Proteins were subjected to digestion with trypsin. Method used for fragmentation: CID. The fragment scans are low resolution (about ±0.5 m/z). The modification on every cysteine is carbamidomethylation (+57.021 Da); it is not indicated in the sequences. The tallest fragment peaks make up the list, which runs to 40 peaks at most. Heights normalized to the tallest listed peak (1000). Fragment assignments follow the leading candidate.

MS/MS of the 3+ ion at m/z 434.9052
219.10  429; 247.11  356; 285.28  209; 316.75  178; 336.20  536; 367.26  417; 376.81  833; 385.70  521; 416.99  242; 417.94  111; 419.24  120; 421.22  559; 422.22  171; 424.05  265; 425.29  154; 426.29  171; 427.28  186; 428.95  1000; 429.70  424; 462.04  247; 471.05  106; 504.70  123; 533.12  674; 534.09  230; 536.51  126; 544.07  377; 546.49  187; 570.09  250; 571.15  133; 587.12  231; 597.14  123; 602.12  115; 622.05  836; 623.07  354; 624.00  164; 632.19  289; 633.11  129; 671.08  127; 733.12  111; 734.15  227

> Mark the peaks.
y6 2+ (316.75), b7 2+ (336.20), y7 2+ (367.26), b8 2+ (385.70), y8 2+ (416.99), b9 2+ (421.22), p-H2O 3+ (428.95), y4 (462.04), b5 (471.05), y5 (533.12), y5 isotope (534.09), b6 (570.09), y6 (632.19), y6 isotope (633.11), b7 (671.08), y7 (733.12)

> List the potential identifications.
RAGADVTVASVEK
How sure: firm

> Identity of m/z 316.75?
The m/z 316.75 peak is y6 2+, meaning the last 6 residues (VASVEK), charge 2+.

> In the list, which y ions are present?
y4, y5, y6, y7 and y8.

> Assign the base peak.
The peak at m/z 428.95 comes from p-H2O 3+, that is, the whole peptide after loss of water.

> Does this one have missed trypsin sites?
Yes; the enzyme missed 1, after R1.